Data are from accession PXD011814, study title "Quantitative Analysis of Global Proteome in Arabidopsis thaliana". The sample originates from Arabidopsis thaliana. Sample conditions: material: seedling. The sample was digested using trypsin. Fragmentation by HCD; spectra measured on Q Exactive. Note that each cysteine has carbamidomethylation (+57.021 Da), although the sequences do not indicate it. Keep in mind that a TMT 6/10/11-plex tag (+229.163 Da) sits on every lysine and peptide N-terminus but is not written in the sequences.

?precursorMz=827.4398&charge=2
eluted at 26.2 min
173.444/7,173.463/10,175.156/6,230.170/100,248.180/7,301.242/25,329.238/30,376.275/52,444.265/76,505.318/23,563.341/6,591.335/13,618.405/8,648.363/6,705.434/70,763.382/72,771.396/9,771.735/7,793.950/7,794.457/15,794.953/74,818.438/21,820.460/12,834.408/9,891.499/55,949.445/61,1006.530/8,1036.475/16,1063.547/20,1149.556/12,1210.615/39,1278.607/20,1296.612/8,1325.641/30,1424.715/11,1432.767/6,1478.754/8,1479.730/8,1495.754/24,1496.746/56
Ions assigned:
y(1) 376.275
y(2) 505.318
y(3) 618.405
y(4) 705.434
y(5) 820.460
y(6) 891.499
y(7) 1006.530
y(8) 1063.547
y(9) 1210.615
y(10) 1325.641
b(1) 329.238
b(2) 444.265
b(3) 591.335
b(5) 763.382
b(7) 949.445
b(8) 1036.475
b(9) 1149.556
b(10) 1278.607
a(1) 301.242
a(3) 563.341
p-H2O²⁺ 818.438
intact tag 230.170
Top hit: VDFGDADSLEK (confidence 99%)
Mods: only the fixed ones; Chemical formula: C67[13C]8H118N14[15N]2O25; Calculated monoisotopic mass: 1652.8663 Da; Mass error: -0.8 ppm; Matched intensity: 73%; Backbone bonds with an ion: 10 of 10